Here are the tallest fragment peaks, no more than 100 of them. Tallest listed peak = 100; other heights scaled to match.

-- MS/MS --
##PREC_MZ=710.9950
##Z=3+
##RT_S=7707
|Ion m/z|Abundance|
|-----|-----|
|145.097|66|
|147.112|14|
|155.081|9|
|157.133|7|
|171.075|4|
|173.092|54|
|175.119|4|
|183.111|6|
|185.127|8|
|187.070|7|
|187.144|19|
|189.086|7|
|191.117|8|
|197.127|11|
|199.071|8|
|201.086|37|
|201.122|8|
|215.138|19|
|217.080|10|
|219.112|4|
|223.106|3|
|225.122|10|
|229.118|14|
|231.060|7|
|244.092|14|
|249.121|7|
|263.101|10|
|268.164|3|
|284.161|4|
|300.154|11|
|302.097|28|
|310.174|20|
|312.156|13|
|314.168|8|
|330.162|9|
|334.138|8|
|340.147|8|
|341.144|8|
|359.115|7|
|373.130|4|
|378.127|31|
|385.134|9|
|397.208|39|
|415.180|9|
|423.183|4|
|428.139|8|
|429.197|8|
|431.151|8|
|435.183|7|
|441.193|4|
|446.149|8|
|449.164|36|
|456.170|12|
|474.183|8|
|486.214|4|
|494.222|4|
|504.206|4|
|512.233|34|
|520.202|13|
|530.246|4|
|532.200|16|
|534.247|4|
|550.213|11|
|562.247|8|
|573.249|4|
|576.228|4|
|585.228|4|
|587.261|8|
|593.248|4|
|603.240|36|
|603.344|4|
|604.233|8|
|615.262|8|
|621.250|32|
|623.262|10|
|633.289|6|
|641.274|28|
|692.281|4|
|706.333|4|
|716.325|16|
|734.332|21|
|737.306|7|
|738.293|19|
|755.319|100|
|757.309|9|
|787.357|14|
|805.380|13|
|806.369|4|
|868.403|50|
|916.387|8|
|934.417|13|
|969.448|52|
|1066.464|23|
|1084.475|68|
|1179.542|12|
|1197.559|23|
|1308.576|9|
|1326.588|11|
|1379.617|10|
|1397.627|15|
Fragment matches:
147.112 y1
310.174 y2
397.208 y3
512.233 y4
641.274 y5
755.319 y6
868.403 y7
969.448 y8
1084.475 y9
1197.559 y10
1326.588 y11
1397.627 y12
173.092 b2
435.183 b4
550.213 b5
621.250 b6
734.332 b7
805.380 b8
934.417 b9
494.222 y4-H2O
623.262 y5-H2O
737.306 y6-H2O
738.293 y6-NH3
1066.464 y9-H2O
1179.542 y10-H2O
1308.576 y11-H2O
1379.617 y12-H2O
155.081 b2-H2O
532.200 b5-H2O
603.240 b6-H2O
716.325 b7-H2O
787.357 b8-H2O
145.097 a2
157.133 internal AI-CO
185.127 internal AI
187.070 internal DA
187.144 internal TL-CO
189.086 internal DT-CO
191.117 internal AF-CO
197.127 internal TL-H2O
199.071 internal DT-H2O
201.086 internal AE
201.122 internal LD-CO
215.138 internal TL
217.080 internal DT
219.112 internal AF
229.118 internal LD
231.060 internal DD
244.092 internal NE
263.101 internal FD
300.154 internal DAI
302.097 internal DDA
312.156 internal LDT-H2O
314.168 internal IAE
330.162 internal LDT
334.138 internal AFD
359.115 internal NED
378.127 internal FDD
415.180 internal DDAI
429.197 internal AELD
446.149 internal NEDS
449.164 internal AFDD
Best candidate: TAFDDAIAELDTLNEDSYK
Certainty: 99%
Modifications: none | Formula: C92H139N21O37 | Monoisotopic mass: 2129.9641 Da | Backbone bonds with an ion: 16 of 18 | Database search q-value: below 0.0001 | Protein: 14-3-3 protein gamma (YWHAG, P61981) | Measured neutral mass: 2129.963 Da | Residues whose order the peaks leave open: T1-A2, F3-D4

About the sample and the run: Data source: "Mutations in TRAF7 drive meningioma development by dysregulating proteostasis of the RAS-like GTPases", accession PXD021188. Derived from Homo sapiens. Tryptic digests of meningeal cells; about 3 µg peptides on an Ultimate 3000 RSLCnano with in-house C18 column and 140 min gradient, coupled to a Q Exactive HF; data-dependent top-16 acquisition, positive mode, HCD. Recorded for this sample: material: primary meningeal cells; extract: tryptic digest, total proteome. Enzyme: trypsin. The peptides were measured on Q Exactive HF.